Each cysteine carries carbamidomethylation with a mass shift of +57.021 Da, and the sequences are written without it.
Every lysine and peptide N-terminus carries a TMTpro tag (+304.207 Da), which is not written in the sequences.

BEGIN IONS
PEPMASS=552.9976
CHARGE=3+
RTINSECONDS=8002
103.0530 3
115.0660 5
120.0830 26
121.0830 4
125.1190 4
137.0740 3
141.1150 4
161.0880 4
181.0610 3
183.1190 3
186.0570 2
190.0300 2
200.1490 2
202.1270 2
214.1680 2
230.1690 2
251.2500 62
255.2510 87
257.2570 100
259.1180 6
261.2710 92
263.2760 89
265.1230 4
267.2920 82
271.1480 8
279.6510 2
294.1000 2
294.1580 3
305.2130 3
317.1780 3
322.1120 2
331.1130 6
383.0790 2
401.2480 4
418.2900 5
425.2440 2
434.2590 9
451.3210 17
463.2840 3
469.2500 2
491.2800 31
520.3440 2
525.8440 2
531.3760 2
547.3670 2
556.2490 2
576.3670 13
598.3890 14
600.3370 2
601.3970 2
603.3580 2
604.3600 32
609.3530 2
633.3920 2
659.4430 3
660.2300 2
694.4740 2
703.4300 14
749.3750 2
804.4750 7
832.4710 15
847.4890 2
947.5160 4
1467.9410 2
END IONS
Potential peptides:
  EGIVENLFK, 0.99
Theoretical neutral mass: 1655.9744 Da
Precursor error: -2.0 ppm
Explained intensity: 22%
Bonds covered: 7 of 8
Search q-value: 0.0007
Matched peaks: 451.3210: y1 | 598.3890: y2 | 434.2590: b1 | 491.2800: b2 | 604.3600: b3 | 703.4300: b4 | 832.4710: b5 | 603.3580: y8-H2O++ | 463.2840: a2 | 576.3670: a3 | 804.4750: a5 | 120.0830: immonium F | 305.2130: tag ion

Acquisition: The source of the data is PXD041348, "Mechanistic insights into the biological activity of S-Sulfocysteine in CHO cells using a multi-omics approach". This one is from Cricetulus griseus. The study examines how S-sulfocysteine, a cysteine derivative used in feeds, is taken up and metabolized by antibody-producing CHO-K1 GS cells during a fed-batch process. Cells fed cysteine or S-sulfocysteine were sampled over culture days for metabolomics and TMT-based proteomics. These runs are high-pH fractions of one TMT-multiplexed day-10 proteome sample. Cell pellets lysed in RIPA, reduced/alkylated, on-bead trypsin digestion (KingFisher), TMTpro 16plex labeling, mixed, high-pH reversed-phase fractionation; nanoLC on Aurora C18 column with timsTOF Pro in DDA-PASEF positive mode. Conditions of this sample: run type: fraction series; strain: CHO-K1 GS; material: cells; extract: tryptic peptides, high pH reversed-phase fraction; fraction: fraction 3. The protease here was trypsin. Measured on timsTOF Pro.